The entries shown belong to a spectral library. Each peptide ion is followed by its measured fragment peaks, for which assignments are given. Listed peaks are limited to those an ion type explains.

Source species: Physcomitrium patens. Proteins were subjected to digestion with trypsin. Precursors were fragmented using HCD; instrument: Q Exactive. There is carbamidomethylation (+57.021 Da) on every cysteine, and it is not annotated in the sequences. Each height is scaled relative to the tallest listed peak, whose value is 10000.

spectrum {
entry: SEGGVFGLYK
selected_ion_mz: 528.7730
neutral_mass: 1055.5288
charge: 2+
peak_mz;intensity;Annotation
120.081;2151;imm(F)
129.102;1760;y1-H2O
136.076;1384;imm(Y)
147.113;1112;y1
189.087;10000;a2
217.082;5029;b2
310.175;2302;y2
480.280;1726;y4
627.347;2300;y5
840.464;6333;y8
}
Certainty: firm, 99%

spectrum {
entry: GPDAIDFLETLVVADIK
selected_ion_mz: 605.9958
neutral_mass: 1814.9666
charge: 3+
peak_mz;intensity;Annotation
102.055;3543;imm(E)
120.081;10000;imm(F)
127.086;2545;a2
129.102;3750;y1-H2O
147.112;4645;y1
155.081;2469;b2
260.196;9587;y2
270.107;3676;b3
286.139;2894;int VAD
376.183;2285;int IDF
446.261;4835;y4
545.328;8870;y5
569.258;2280;b6
644.400;9877;y6
716.325;4328;b7
757.477;3280;y7
858.523;3303;y8
}
Certainty: firm, 99%